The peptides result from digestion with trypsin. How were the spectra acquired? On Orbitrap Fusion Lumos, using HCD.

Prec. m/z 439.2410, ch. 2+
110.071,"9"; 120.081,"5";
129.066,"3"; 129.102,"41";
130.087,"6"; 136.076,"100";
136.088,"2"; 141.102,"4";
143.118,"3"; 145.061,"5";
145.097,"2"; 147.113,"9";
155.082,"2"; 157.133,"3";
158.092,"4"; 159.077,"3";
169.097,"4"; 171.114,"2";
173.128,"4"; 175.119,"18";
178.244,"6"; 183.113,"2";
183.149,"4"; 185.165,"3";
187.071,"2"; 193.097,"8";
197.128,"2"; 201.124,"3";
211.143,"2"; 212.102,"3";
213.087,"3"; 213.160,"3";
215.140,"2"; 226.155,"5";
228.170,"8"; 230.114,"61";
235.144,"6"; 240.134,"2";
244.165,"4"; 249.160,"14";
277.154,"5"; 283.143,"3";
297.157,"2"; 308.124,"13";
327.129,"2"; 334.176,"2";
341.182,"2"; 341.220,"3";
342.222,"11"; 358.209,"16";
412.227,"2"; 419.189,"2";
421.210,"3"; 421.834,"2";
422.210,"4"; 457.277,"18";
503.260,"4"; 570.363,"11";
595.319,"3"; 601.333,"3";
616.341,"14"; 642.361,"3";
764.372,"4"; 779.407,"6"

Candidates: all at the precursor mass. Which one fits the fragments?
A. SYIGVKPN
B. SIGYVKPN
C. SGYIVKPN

Answer: C

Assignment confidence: 98%
Annotation: 136.08: immonium Y, 230.11: y2, 457.28: y4, 358.21: y3, 249.16: int YI-28, 308.12: b3, 570.36: y5, 228.17: int VK, 277.15: int YI, 145.06: b2, 226.16: int KP, 185.17: int IV-28, 213.16: int IV, 213.09: y2-17, 212.10: y2-18, 421.21: b4, 334.18: int GYI, 341.18: y3-17